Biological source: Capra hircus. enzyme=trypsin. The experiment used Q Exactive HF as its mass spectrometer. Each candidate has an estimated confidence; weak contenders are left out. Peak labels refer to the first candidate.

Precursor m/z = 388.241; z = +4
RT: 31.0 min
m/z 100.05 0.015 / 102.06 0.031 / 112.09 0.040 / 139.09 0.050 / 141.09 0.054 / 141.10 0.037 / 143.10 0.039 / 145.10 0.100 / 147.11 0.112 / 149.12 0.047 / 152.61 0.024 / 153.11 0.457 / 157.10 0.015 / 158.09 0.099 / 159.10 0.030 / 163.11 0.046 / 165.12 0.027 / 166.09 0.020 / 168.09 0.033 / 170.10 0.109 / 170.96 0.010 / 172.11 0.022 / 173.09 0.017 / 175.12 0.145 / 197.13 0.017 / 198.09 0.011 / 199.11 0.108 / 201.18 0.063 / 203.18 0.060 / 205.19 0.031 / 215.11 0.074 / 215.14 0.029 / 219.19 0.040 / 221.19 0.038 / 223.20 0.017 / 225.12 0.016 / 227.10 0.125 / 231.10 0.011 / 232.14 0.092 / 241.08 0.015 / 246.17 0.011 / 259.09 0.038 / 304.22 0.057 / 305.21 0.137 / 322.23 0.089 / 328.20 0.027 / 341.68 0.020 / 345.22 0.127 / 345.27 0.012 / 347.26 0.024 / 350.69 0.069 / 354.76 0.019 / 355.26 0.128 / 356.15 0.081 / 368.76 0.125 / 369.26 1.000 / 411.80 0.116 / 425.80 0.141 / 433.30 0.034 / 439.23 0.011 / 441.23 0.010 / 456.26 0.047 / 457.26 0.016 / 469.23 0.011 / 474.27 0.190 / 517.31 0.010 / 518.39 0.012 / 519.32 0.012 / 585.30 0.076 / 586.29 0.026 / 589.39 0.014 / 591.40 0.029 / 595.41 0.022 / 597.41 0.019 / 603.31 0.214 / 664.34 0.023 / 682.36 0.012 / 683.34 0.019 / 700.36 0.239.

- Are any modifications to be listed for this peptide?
  Yes, specifically an iTRAQ 8-plex tag on the N-terminus and an iTRAQ 8-plex tag on K1.

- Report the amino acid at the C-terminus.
  R, that is, arginine.

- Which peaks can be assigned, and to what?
  y1 +R 175.12 | y2 +G 232.14 | y3 +L 345.22 | y4 +E 474.27 | y5 +E 603.31 | y6 +P 700.36 | y6²⁺ 350.69 | b1²⁺ +[iTRAQ8plex]-K[iTRAQ8plex] 369.26 | b2²⁺ +L 425.80 | y1-NH3 158.09 | y2-NH3 215.11 | y3-NH3 328.20 | y4-H2O 456.26 | y5-H2O 585.30 | y6-NH3 683.34 | y6-H2O²⁺ 341.68 | int. PE-CO 199.11 | int. PE 227.10 | int. EE-CO 231.10 | int. EE-H2O 241.08 | int. EE 259.09 | int. PEE 356.15 | int. LPEE 469.23 | imm E 102.06 | imm R-NH3 112.09

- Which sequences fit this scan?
  [iTRAQ8plex]-K[iTRAQ8plex]LPEELGR
Probability: 0.99